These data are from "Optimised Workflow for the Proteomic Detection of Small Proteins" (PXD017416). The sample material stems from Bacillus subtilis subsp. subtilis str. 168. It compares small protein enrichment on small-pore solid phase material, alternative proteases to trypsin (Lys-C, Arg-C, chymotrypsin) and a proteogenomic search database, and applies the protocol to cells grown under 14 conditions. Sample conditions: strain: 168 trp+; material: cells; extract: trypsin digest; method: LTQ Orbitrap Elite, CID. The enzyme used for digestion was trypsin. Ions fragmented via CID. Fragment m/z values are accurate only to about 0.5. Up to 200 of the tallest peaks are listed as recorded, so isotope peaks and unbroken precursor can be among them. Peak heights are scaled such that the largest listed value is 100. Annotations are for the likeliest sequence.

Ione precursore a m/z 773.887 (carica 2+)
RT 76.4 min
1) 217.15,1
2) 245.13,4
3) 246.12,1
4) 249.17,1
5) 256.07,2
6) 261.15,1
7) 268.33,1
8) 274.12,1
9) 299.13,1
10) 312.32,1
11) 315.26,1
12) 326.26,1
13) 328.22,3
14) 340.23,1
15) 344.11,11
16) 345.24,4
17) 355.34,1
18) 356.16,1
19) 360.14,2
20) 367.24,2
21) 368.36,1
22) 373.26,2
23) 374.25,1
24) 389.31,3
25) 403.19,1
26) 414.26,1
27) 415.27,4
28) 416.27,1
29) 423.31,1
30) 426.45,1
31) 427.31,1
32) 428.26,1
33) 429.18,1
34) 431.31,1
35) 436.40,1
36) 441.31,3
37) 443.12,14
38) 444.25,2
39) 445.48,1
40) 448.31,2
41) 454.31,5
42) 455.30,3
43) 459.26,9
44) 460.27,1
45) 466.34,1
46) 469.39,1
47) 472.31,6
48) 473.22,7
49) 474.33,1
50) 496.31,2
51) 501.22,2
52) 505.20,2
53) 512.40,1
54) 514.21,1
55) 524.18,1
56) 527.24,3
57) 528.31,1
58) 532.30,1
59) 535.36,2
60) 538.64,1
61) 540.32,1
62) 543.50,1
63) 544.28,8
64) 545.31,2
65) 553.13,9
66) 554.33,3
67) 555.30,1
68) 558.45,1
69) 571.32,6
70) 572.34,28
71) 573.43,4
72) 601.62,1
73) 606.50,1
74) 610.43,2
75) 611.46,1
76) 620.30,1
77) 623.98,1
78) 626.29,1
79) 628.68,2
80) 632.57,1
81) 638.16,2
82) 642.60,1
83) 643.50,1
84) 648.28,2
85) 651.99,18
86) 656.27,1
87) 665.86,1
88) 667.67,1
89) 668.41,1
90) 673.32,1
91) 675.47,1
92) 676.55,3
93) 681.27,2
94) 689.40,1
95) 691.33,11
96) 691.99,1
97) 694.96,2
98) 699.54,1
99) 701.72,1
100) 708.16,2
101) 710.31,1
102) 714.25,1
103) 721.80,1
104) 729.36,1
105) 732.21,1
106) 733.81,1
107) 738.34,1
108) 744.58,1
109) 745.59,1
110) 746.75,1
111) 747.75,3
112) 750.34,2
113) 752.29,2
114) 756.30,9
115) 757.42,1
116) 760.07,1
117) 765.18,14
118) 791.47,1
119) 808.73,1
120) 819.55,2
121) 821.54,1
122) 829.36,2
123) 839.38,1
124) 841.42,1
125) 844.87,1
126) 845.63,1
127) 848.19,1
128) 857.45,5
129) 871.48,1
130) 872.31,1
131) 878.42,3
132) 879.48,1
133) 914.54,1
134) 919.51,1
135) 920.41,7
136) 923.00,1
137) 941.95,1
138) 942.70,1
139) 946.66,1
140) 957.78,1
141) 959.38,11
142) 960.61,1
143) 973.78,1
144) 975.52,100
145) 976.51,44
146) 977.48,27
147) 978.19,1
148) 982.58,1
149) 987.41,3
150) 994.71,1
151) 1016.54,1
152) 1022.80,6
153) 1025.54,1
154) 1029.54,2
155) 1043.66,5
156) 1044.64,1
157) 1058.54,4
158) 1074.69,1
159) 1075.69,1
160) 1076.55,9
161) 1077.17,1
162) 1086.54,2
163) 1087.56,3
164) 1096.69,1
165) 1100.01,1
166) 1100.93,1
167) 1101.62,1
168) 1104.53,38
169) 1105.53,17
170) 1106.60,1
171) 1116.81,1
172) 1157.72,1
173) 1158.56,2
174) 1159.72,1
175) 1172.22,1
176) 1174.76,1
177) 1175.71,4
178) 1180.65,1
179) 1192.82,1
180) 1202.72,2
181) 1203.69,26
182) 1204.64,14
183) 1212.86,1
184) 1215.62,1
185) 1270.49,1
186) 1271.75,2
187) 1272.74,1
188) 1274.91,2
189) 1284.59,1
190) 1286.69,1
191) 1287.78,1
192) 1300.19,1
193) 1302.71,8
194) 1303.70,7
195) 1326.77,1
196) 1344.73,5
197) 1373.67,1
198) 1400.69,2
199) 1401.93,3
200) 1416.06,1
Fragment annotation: 389.31 y3 +IEK, 676.55 y6 +ASE, 878.42 y8 +SD, 975.52 y9 +P, 1104.53 y10 +E, 553.13 y10^2+, 1203.69 y11 +V, 1302.71 y12 +V, 651.99 y12^2+, 245.13 b2 +MI, 344.11 b3 +V, 443.12 b4 +V, 572.34 b5 +E, 756.30 b7 +PS, 1029.54 b10 +DAS, 1158.56 b11 +E, 1087.56 y10-NH3, 415.27 a4, 765.18 precursor-H2O^2+, 444.25 b4 13C, 573.43 b5 13C, 757.42 b7 13C, 879.48 y8 13C, 976.51 y9 13C, 1105.53 y10 13C, 1159.72 b11 13C, 1204.64 y11 13C, 1303.70 y12 13C
Top candidate: MIVVEPSDASEIEK, probability 0.99
Molecular formula: C66H111N15O25S | Explained intensity: 54% | Backbone bonds with an ion: 9 of 13 | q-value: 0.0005 | Protein: Glycine cleavage system H protein (gcvH, O32174) | Position in protein: 100-113